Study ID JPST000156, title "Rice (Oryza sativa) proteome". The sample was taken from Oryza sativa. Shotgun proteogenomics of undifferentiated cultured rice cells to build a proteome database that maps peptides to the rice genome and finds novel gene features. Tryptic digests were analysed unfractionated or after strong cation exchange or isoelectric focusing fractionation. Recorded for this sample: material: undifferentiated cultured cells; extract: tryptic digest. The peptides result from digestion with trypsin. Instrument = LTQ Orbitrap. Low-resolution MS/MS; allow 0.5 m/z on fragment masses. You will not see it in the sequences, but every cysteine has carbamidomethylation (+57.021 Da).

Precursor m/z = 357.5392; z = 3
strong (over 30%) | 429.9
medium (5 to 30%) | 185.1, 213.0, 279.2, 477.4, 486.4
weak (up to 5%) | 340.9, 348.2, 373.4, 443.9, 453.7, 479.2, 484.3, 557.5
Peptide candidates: {"VLTRPMPEK": 0.90}
Mods: none
Elemental formula: C47H83N13O13S
Calculated mass: 1069.5954 Da
Error: +0.3 ppm
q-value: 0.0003
Protein: Prohibitin (P0046D03.138, B9FWI0)
Position in protein: 104-112
Species: Oryza sativa
Ions assigned:
429.9 → y7++
486.4 → y8++
477.4 → y8-H2O++
213.0 → b2+
185.1 → a2+